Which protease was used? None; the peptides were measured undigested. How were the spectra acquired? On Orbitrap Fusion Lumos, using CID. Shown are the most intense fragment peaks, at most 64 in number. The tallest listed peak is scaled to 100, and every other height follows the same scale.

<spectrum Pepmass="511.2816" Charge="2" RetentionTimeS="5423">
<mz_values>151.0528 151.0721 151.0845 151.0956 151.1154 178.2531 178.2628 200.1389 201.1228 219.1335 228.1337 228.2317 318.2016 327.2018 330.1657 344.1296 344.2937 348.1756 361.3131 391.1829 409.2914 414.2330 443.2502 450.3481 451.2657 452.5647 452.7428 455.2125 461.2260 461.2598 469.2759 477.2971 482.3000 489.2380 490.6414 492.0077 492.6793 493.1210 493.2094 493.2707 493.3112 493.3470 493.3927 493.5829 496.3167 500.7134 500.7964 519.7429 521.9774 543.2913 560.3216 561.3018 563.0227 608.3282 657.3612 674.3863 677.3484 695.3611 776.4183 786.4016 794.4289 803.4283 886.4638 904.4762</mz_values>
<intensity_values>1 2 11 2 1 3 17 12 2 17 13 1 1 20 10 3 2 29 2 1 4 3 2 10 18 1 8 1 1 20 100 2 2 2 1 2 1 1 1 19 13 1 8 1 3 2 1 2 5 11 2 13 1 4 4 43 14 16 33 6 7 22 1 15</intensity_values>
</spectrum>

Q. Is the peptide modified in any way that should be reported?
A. No reportable modification.

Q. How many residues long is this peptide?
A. 9 residues in total.

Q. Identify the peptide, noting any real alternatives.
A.
  NLVSFLETV [99%]

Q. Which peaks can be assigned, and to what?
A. a2 (200.1389) | y2-18 (201.1228) | y2 (219.1335) | b2 (228.1337) | b3 (327.2018) | y3-18 (330.1657) | y3 (348.1756) | b4 (414.2330) | y4-18 (443.2502) | y4 (461.2598) | b5-18 (543.2913) | b5 (561.3018) | y5 (608.3282) | b6-17 (657.3612) | b6 (674.3863) | y6-18 (677.3484) | y6 (695.3611) | y7-18 (776.4183) | b7-17 (786.4016) | y7 (794.4289) | b7 (803.4283) | b8-18 (886.4638) | b8 (904.4762)

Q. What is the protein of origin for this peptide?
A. Twisted gastrulation protein homolog 1 (TWSG1, Q9GZX9), residues 132 to 140.

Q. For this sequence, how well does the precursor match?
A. Compared with the calculated m/z (511.2819), the error amounts to -0.5 ppm.

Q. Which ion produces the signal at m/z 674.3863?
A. Peak m/z 674.3863 -> b6: the first 6 residues (NLVSFL), charge 1+.

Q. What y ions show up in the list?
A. y2, y3, y4, y5, y6 and y7.